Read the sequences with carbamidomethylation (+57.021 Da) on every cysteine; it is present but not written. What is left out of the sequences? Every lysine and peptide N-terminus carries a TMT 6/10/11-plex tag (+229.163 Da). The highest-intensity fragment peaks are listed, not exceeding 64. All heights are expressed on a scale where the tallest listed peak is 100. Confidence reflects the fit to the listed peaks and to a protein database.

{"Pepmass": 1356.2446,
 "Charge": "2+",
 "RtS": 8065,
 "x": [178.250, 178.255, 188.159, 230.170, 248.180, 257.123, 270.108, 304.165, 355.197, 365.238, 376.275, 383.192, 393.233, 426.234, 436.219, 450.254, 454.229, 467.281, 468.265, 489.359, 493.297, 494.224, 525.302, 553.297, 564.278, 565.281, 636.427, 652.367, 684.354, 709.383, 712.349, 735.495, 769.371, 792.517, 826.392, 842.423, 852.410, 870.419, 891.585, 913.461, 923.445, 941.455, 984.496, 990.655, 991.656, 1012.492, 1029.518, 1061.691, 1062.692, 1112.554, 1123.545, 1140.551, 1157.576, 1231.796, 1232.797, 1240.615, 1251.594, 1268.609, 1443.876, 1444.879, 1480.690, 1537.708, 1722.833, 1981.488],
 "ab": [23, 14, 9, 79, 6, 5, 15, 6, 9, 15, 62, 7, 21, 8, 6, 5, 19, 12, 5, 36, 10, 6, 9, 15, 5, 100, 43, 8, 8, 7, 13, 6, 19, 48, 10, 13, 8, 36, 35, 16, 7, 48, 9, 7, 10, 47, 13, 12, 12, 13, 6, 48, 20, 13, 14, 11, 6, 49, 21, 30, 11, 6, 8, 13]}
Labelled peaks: 376.275: y1 +K, 489.359: y2 +L, 636.427: y3 +F, 735.495: y4 +V, 792.517: y5 +G, 891.585: y6 +V, 990.655: y7 +V, 1061.691: y8 +A, 1231.796: y10 +GL, 1443.876: y12 +PD, 393.233: b1 +Y, 450.254: b2 +G, 565.281: b3 +D, 712.349: b4 +F, 769.371: b5 +G, 870.419: b6 +T, 941.455: b7 +A, 1012.492: b8 +A, 1140.551: b9 +Q, 1268.609: b10 +Q, 1480.690: b12 +PD, 1537.708: b13 +G, 852.410: b6-H2O, 923.445: b7-H2O, 1251.594: b10-NH3, 365.238: a1, 684.354: a4, 842.423: a6, 913.461: a7, 984.496: a8, 1112.554: a9, 1240.615: a10, 257.123: internal-QQ, 270.108: internal-PDG, 304.165: internal-GVF, 383.192: internal-PDGL, 454.229: internal-PDGLA, 553.297: internal-PDGLAV, 230.170: intact tag, 1062.692: y8 isotope, 1232.797: y10 isotope, 1444.879: y12 isotope
Proposed sequence: YGDFGTAAQQPDGLAVVGVFLK, probability 99%
Formula: C120[13C]8H197N27[15N]2O35
Monoisotopic mass: 2710.4736 Da
Backbone bonds with an ion: 20 of 21
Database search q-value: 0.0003
Source protein: Carbonic anhydrase 2 (CA2, P00921)
Location: 127-148
Observed mass: 2710.475 Da

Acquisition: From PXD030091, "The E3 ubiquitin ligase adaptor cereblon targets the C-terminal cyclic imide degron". Organisms in this study: Homo sapiens and Bos taurus. The study maps C-terminal cyclic imide post-translational modifications in proteins and tests whether the E3 ligase adaptor cereblon recognises them as degrons. Proteomes of tissues (red blood cells, bovine lens) and human cell lines were profiled by TMT-labelled quantitative proteomics to see how cereblon regulates these modifications globally. Sample conditions: material: eye lens; extract: tryptic peptides, high-pH reversed-phase fraction; fraction: 4. Proteolysis was carried out with trypsin. Acquisition details: instrument Orbitrap Fusion Lumos, fragmentation HCD.